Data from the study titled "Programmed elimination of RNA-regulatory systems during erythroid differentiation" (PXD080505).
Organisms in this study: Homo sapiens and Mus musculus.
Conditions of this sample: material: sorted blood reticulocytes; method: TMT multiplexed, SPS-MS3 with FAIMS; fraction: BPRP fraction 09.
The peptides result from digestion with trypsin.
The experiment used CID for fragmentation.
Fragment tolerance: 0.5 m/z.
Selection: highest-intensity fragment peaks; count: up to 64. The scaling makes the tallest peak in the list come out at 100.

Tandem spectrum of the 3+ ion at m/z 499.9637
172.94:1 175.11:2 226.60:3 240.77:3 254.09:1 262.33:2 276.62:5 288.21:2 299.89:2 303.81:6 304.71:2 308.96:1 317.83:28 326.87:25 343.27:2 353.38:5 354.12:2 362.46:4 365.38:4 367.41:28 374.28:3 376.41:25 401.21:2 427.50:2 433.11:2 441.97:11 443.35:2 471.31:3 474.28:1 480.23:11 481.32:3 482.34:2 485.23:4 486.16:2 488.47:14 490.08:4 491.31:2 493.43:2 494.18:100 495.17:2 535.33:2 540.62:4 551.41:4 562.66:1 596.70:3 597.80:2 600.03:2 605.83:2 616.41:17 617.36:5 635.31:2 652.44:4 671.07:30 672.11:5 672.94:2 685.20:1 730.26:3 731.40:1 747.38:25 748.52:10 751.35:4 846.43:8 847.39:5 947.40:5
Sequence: [TMT6plex]-LHATVMNTLLR
Reliability: high, 99%
Elemental formula: C63[13C]4H117N18[15N]O17S
Monoisotopic mass: 1496.8700 Da
Error: -0.5 ppm
Intensity explained: 70%
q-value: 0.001
Protein match: Activating signal cointegrator 1 complex subunit 1 (Ascc1, Q9D8Z1)
Measured neutral mass: 1496.869 Da
Labelled peaks: {"288.21": "y2", "401.21": "y3", "616.41": "y5", "747.38": "y6", "374.28": "y6^2+", "846.43": "y7", "947.40": "y8", "343.27": "b1", "480.23": "b2", "551.41": "b3", "652.44": "b4", "326.87": "b4^2+", "751.35": "b5", "376.41": "b5^2+", "441.97": "b6^2+", "485.23": "y4-NH3", "317.83": "b4-H2O^2+", "367.41": "b5-H2O^2+", "494.18": "parent-H2O^3+", "481.32": "b2 isotope", "617.36": "y5 isotope", "748.52": "y6 isotope", "847.39": "y7 isotope"}